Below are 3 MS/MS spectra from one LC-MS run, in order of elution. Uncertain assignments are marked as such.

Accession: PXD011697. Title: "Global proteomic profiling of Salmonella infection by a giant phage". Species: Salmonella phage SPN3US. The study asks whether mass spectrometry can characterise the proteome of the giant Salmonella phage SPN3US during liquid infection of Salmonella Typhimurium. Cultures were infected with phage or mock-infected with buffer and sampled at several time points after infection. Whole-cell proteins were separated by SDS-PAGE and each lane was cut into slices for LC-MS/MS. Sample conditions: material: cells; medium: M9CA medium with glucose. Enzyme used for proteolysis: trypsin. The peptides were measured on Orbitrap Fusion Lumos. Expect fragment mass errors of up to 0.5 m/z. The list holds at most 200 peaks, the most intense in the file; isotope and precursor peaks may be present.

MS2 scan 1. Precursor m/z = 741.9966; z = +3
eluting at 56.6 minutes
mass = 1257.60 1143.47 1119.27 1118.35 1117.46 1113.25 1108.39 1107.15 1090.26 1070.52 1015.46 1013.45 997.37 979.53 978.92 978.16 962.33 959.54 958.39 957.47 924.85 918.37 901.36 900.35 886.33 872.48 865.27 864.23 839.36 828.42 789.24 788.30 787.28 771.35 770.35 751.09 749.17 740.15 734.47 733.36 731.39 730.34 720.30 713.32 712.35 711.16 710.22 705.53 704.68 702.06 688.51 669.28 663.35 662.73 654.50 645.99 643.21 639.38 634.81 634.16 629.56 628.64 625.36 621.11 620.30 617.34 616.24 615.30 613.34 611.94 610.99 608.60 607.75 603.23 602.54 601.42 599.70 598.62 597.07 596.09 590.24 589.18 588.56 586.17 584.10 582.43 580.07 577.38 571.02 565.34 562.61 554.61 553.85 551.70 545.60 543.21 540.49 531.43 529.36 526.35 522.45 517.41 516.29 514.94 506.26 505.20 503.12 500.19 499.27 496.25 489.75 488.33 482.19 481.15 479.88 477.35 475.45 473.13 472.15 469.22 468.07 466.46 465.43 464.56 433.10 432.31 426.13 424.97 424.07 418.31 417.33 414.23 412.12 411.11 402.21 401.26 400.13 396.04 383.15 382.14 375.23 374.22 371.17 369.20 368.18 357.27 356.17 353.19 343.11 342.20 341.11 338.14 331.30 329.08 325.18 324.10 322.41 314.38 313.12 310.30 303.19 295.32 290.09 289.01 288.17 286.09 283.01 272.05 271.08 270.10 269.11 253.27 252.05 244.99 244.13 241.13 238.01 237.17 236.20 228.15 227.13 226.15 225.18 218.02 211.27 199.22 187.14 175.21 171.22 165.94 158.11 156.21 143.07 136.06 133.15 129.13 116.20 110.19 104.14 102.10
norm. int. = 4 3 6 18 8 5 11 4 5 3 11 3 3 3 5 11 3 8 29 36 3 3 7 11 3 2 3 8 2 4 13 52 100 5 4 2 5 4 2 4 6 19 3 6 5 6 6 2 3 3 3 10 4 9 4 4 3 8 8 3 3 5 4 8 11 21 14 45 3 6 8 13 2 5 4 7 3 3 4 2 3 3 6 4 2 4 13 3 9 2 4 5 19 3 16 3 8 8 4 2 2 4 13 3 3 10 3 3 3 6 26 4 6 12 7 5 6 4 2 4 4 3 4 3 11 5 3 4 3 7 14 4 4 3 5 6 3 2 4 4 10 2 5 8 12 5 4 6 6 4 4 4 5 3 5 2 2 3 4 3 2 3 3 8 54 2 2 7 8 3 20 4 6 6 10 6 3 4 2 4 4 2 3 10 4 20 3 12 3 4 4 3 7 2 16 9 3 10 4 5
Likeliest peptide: MHVHDEN[+0.9840]NEC[+57.0215]GIGDVVEIR - 0.55; or MHVHDENN[+0.9840]EC[+57.0215]GIGDVVEIR - 0.35
Same sequence; the site is what is uncertain.
Fragment annotation, taking the likeliest candidate: 110.19: Imm-H, 175.21: y1, 269.11: b2, 271.08: y2-NH3, 288.17: y2, 368.18: b3, 375.23: b6++, 417.33: y3, 489.75: b8++, 505.20: b4, 506.26: b4 iso1, 516.29: y4, 517.41: y4 iso1, 615.30: y5, 616.24: y5 iso1, 620.30: b5, 662.73: b11++, 730.34: y6, 731.39: y6 iso1, 787.28: y7, 788.30: y7 iso1, 864.23: b7, 865.27: b7 iso1, 900.35: y8, 901.36: y8 iso1, 957.47: y9, 978.16: b8 or y17++, 1117.46: y10

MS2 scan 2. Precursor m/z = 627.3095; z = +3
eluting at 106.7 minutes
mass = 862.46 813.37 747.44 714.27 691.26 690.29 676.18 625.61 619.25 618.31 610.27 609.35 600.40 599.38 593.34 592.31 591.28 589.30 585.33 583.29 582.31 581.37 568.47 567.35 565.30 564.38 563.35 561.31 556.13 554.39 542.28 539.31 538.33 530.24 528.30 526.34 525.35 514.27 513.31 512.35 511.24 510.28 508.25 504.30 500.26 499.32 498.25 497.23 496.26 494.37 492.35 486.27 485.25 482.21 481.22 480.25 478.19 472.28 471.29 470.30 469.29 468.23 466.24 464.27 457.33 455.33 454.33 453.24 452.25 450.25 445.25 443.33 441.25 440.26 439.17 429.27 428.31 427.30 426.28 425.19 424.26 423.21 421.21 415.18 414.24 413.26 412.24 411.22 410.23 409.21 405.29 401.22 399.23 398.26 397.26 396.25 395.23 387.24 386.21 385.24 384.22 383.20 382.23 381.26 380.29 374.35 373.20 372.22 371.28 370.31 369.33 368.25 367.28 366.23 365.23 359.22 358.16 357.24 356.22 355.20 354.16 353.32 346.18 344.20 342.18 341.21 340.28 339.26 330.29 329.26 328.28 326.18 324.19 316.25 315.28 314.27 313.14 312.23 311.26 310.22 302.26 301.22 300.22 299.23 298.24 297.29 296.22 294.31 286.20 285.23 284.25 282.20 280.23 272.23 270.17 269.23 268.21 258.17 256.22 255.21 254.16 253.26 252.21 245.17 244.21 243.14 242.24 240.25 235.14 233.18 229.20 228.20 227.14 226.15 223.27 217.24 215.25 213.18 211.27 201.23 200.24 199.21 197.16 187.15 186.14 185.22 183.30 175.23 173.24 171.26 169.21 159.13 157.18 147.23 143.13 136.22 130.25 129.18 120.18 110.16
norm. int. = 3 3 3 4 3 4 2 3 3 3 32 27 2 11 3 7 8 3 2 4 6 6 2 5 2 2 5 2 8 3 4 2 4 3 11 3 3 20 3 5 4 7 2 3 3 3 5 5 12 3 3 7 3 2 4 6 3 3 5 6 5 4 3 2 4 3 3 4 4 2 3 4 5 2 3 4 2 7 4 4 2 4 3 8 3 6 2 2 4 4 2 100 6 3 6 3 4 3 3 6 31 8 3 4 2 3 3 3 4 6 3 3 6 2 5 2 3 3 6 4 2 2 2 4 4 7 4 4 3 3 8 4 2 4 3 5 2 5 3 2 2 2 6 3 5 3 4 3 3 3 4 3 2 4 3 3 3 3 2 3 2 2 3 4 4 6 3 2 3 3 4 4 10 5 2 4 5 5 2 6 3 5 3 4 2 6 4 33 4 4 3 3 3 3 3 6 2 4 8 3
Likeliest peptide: no confident match

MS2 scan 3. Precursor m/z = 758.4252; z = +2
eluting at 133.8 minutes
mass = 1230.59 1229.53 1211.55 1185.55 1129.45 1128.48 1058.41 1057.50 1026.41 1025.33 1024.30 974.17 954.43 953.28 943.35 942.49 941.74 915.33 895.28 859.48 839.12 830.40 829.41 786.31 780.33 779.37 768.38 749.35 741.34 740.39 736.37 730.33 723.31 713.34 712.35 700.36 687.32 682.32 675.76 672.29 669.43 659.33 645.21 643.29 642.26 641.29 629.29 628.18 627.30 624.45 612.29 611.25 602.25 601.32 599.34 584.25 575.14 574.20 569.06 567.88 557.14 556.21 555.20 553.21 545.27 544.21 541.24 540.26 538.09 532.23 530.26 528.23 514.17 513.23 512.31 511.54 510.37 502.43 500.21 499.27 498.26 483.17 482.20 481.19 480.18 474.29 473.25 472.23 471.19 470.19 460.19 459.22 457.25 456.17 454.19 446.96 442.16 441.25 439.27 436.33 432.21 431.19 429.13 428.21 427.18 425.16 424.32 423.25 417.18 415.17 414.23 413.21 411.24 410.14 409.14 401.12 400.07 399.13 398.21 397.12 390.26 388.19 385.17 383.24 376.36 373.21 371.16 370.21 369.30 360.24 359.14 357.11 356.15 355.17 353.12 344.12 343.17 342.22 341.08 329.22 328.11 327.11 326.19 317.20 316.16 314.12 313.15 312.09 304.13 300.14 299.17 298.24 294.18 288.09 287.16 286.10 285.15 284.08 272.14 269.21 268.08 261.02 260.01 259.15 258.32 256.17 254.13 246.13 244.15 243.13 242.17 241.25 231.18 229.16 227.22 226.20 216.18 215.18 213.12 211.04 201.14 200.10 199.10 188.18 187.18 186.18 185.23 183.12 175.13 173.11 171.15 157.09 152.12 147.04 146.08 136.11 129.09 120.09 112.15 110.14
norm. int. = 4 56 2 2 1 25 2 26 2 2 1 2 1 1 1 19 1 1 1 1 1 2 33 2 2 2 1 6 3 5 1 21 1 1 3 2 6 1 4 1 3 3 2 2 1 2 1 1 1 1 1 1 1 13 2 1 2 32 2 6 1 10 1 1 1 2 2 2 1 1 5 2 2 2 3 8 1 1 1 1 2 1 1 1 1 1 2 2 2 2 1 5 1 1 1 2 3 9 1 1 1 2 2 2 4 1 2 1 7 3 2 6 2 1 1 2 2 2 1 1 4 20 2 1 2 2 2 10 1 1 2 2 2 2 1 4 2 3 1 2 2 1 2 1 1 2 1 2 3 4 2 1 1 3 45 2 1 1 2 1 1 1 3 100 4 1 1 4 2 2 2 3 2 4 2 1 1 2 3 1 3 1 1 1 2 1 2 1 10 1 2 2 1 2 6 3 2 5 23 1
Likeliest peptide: [+26.0157]-FLTADIVEAILER - 0.70
Fragment annotation: 120.09: Imm-F, 146.08: a1, 175.13: y1, 259.15: a2, 286.10: y2-H2O, 287.16: b2, 304.13: y2, 370.21: b3-H2O, 388.19: b3, 400.07: y3-NH3, 415.17: y7++, 417.18: y3, 441.25: b4-H2O, 459.22: b4, 460.19: b4 iso1, 530.26: y4, 556.21: b5-H2O, 557.14: b5-H2O iso1, 574.20: b5, 575.14: b5 iso1, 601.32: y5, 602.25: y5 iso1, 659.33: a6, 687.32: b6, 712.35: y6-H2O, 713.34: y6-H2O iso1, 730.33: y6, 749.35: parent-H2O++, 786.31: b7, 829.41: y7, 830.40: y7 iso1, 942.49: y8, 943.35: y8 iso1, 1057.50: y9, 1058.41: y9 iso1, 1128.48: y10, 1129.45: y10 iso1, 1211.55: y11-H2O, 1229.53: y11, 1230.59: y11 iso1